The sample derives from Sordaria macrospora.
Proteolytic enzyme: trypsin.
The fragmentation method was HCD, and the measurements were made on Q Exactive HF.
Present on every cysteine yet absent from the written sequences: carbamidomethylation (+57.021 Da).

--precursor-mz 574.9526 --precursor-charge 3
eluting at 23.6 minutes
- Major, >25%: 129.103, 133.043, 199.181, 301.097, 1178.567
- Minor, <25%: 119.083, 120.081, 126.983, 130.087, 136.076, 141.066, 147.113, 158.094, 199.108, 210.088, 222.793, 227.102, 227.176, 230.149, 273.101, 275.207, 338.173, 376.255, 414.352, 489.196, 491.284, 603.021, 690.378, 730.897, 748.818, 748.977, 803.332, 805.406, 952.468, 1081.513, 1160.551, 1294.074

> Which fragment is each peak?
147.11: y1 +K
275.21: y2 +K
376.26: y3 +T
491.28: y4 +D
690.38: y6 +AQ
805.41: y7 +D
952.47: y8 +F
1081.51: y9 +E
1178.57: y10 +P
227.18: b2 +LI
129.10: y1-H2O
130.09: y1-NH3
1160.55: y10-H2O
199.18: a2
199.11: internal-PE-CO
227.10: internal-PE
230.15: internal-TK
489.20: internal-PEFD
120.08: imm. F
133.04: imm. C(cam)

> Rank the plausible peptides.
LIGTCPEFDAQDTKK
Confidence in the match: 99%

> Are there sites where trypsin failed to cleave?
1 missed: after K14.

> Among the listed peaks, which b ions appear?
b2.

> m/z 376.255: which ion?
m/z: 376.255 | Ion: y3 | Description: the last 3 residues (TKK), charge 1+